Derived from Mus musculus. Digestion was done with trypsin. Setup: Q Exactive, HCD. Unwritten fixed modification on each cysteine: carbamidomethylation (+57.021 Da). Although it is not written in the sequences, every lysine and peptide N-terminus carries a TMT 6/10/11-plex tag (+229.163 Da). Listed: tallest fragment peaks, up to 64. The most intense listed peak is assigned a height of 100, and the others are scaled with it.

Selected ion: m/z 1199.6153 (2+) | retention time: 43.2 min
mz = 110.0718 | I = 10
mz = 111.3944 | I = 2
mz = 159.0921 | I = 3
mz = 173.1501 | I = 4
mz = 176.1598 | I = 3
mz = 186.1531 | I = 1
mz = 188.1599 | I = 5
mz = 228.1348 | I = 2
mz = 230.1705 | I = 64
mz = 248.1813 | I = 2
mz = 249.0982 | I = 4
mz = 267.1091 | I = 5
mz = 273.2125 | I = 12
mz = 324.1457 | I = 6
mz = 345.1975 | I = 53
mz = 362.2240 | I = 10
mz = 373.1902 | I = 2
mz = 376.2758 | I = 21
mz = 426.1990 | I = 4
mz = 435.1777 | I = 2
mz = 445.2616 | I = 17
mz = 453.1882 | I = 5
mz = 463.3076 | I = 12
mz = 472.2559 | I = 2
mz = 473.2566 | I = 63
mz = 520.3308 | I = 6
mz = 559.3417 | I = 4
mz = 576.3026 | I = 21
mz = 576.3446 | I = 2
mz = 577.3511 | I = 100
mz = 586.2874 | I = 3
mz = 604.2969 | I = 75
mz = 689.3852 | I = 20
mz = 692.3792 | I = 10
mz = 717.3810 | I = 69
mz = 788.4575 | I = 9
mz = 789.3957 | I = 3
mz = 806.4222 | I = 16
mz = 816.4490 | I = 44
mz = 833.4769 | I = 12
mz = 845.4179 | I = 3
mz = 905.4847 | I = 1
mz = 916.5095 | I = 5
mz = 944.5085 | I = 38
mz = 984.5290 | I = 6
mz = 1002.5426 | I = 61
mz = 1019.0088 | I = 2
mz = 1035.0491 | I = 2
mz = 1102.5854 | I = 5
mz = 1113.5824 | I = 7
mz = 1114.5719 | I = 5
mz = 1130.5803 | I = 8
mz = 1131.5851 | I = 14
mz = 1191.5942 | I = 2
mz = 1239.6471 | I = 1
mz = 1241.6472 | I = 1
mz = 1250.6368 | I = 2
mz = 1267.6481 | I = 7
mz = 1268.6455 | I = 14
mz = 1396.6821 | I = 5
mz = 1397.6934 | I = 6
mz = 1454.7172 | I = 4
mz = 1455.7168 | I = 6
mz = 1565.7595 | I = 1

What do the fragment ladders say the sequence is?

The uncharged mass of the precursor at m/z 1199.6153 (2+) is 2397.216 Da.

y-ion ladder, read starting at the C-terminus, from H2O plus a proton (19.018):
y1 376.2758: +357.2580 = K(+229.16)
y2 463.3076: +87.0318 = S
y3 520.3308: +57.0232 = G
y4 577.3511: +57.0203 = G
y5 692.3792: +115.0281 = D
y6 806.4222: +114.0430 = N
y7 905.4847: +99.0625 = V
y8 1002.5426: +97.0579 = P
y9 1131.5851: +129.0425 = E
y10 1268.6455: +137.0604 = H
y11 1454.7172: +186.0717 = W
What remains between the final y ion and the whole peptide (MH+)? 943.51 = a gap, left open

b ladder as read from the N-terminus, with a proton (1.007) as the base:
b1 345.1975: +344.1902 = D with the terminal +229.16
b2 473.2566: +128.0591 = Q
b3 604.2969: +131.0403 = M
b4 717.3810: +113.0841 = L/I
b5 816.4490: +99.0680 = V
b6 944.5085: +128.0595 = Q
b7 1130.5803: +186.0718 = W
b8 1267.6481: +137.0678 = H
b9 1396.6821: +129.0340 = E

The peptide that matches is DQMLVQWHEPVNDGGSK, with a calculated mass of 2397.215 Da. Telling L from I takes more than these masses.

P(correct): 0.99
Labelled peaks: 577.3511 y4, 604.2969 b3, 717.3810 b4, 230.1705 whole tag, 473.2566 b2, 1002.5426 y8, 345.1975 b1, 816.4490 b5, 944.5085 b6, 576.3026 a3, 376.2758 y1, 689.3852 a4, 445.2616 a2, 806.4222 y6, 1268.6455 y10, 1131.5851 y9, 463.3076 y2, 110.0718 immonium H, 692.3792 y5, 788.4575 a5, 1130.5803 b7, 1113.5824 y9-18, 1267.6481 b8, 1397.6934 b9 iso1, 324.1457 WH internal, 520.3308 y3, 1455.7168 y11 iso1, 984.5290 y8-18, 453.1882 WHE internal, 1102.5854 a7, 1396.6821 b9, 916.5095 a6, 267.1091 HE internal, 1454.7172 y11, 249.0982 HE-18 internal, 426.1990 PVND internal, 559.3417 y4-18, 845.4179 b12-17^2+, 586.2874 b3-18, 789.3957 y6-17, 159.0921 immonium W, 1019.0088 y16-17^2+, 435.1777 WHE-18 internal, 472.2559 QMLV internal, 228.1348 VQ internal, 373.1902 QML internal, 1239.6471 a8, 905.4847 y7, 1565.7595 y12-17